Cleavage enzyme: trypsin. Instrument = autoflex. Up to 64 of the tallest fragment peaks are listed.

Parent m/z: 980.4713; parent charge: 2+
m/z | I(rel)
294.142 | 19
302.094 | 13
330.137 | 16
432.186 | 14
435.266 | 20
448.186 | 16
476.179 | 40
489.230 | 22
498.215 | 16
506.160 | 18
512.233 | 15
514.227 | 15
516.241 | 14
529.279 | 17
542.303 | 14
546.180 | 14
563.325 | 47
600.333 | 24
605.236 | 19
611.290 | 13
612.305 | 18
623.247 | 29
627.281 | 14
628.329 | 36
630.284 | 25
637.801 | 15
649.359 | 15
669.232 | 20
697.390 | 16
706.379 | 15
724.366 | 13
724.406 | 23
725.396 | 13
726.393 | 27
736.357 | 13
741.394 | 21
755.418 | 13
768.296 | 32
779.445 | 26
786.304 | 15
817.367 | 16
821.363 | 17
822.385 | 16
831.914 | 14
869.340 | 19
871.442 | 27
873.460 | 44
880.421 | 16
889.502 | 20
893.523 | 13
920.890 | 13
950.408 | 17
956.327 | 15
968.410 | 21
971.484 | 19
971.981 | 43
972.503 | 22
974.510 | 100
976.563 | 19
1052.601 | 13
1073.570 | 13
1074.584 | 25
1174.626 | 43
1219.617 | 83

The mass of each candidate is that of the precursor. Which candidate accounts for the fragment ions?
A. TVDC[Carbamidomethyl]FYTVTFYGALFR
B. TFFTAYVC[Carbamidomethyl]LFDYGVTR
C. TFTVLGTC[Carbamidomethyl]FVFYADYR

A, TVDC[Carbamidomethyl]FYTVTFYGALFR. b and y ions matched: 11 for A, 0 for B and 1 for C.

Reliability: secure
Fragment assignments: 435.266 = y_3, 448.186 = a_4, 476.179 = b_4, 563.325 = y_5, 605.236 = b_5-H2O, 623.247 = b_5, 726.393 = y_6, 768.296 = b_6-H2O, 786.304 = b_6, 869.340 = b_7-H2O, 873.460 = y_7, 880.421 = y_14 2+, 968.410 = b_8-H2O, 974.510 = y_8, 1073.570 = y_9, 1174.626 = y_10